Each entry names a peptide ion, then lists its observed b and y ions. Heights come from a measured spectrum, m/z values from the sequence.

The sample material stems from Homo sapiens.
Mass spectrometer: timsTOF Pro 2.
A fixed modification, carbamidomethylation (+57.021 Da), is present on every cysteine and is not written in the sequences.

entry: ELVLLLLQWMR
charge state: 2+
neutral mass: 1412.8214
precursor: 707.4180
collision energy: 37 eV
mass	relative abundance	assignment
243.134	54	b2
342.202	40	b3
455.286	29	b4
492.239	37	y3
568.370	45	b5
620.297	22	y4
681.455	32	b6
733.381	36	y5
794.539	22	b7
846.465	100	y6
959.549	45	y7
1072.634	32	y8
1171.702	29	y9
//

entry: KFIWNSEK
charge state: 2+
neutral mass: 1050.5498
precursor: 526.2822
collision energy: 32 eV
mass	relative abundance	assignment
363.187	75	y3
389.255	63	b3
477.230	23	y4
575.334	72	b4
663.310	79	y5
776.394	100	y6
776.409	14	b6
905.452	22	b7
923.462	69	y7
//

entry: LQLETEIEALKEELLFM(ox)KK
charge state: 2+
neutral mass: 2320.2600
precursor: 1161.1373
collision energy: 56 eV
mass	relative abundance	assignment
585.324	96	b5
682.396	55	y5
714.367	100	b6
924.522	99	y7
1053.565	60	y8
//

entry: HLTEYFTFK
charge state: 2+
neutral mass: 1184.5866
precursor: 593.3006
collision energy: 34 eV
mass	relative abundance	assignment
251.150	41	b2
294.181	39	y2
352.198	47	b3
395.229	35	y3
481.241	26	b4
542.297	41	y4
644.304	35	b5
705.361	65	y5
791.372	64	b6
834.403	34	y6
892.420	35	b7
935.451	100	y7
1039.488	32	b8
1048.535	75	y8
//

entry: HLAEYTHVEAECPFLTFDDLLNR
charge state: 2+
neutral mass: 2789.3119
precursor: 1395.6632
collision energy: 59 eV
mass	relative abundance	assignment
402.246	64	y3
451.230	100	b4
614.293	81	b5
715.341	33	b6
892.452	35	y7
1080.511	14	b9
1106.584	69	y9
1280.591	53	b11
1510.736	72	y12
//

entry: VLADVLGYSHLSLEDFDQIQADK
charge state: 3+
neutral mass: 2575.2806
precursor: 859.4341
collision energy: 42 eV
mass	relative abundance	assignment
262.140	6	y2
399.224	51	b4
409.206	19	y7 2+
461.235	46	y4
498.292	53	b5
611.376	98	b6
628.338	39	b12 2+
761.375	52	y13 2+
806.914	5	b15 2+
817.405	24	y7
829.905	84	y14 2+
873.421	38	y15 2+
954.952	42	y16 2+
983.463	42	y17 2+
1040.005	57	y18 2+
1079.500	29	y9
1089.539	34	y19 2+
1147.053	56	y20 2+
1168.636	16	b11
1182.571	100	y21 2+
1208.543	44	y10
1239.113	32	y22 2+
1521.743	14	y13
//

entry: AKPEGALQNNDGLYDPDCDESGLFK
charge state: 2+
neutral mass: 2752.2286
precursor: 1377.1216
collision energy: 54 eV
mass	relative abundance	assignment
680.361	22	y6
1138.549	8	b11
1167.499	38	y10
1558.673	8	y13
1615.694	100	y14
//

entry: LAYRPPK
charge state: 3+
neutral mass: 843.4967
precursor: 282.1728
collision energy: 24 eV
mass	relative abundance	assignment
244.166	70	y2
341.218	87	y3
366.214	92	y6 2+
497.319	100	y4
660.383	78	y5
//

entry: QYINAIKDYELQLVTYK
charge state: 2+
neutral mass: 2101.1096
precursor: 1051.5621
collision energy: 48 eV
mass	relative abundance	assignment
411.224	96	y3
510.292	98	y4
623.376	80	y5
751.435	49	y6
864.519	100	y7
993.562	82	y8
1156.625	86	y9
1271.652	50	y10
1399.747	48	y11
//

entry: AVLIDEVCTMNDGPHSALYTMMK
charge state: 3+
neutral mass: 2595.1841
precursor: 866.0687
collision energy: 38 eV
mass	relative abundance	assignment
278.153	4	y2
284.197	68	b3
397.281	80	b4
510.241	13	y4
512.308	75	b5
541.262	48	y9 2+
618.299	87	y11 2+
641.350	59	b6
673.305	23	y5
732.834	51	y13 2+
740.419	95	b7
786.389	34	y6
798.354	63	y14 2+
848.878	41	y15 2+
857.426	53	y7
900.450	33	b8
905.909	34	b17 2+
928.894	82	y16 2+
944.458	37	y8
962.451	42	b18 2+
978.428	78	y17 2+
1001.497	21	b9
1042.949	66	y18 2+
1043.982	36	b19 2+
1081.517	19	y9
1094.506	36	b20 2+
1100.463	100	y19 2+
1132.538	41	b10
1157.005	36	y20 2+
1178.570	5	y10
1213.547	55	y21 2+
1246.581	22	b11
1263.081	29	y22 2+
1350.618	30	y12
1696.749	35	y15
//

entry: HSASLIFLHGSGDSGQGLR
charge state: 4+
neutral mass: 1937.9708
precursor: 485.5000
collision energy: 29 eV
mass	relative abundance	assignment
288.203	31	y2
296.135	55	b3
345.224	28	y3
383.167	94	b4
395.196	47	y8 2+
435.248	74	b8 2+
467.223	19	y10 2+
473.283	78	y4
496.251	73	b5
503.777	84	b9 2+
530.305	100	y5
532.288	54	b10 2+
535.752	41	y11 2+
575.804	55	b11 2+
592.294	41	y12 2+
604.315	41	b12 2+
609.336	48	b6
617.337	23	y6
661.828	41	b13 2+
665.829	41	y13 2+
705.344	36	b14 2+
732.363	37	y7
733.855	61	b15 2+
756.404	5	b7
789.385	41	y8
869.488	38	b8
876.417	18	y9
933.438	24	y10
1183.581	4	y12
1322.649	16	b13
//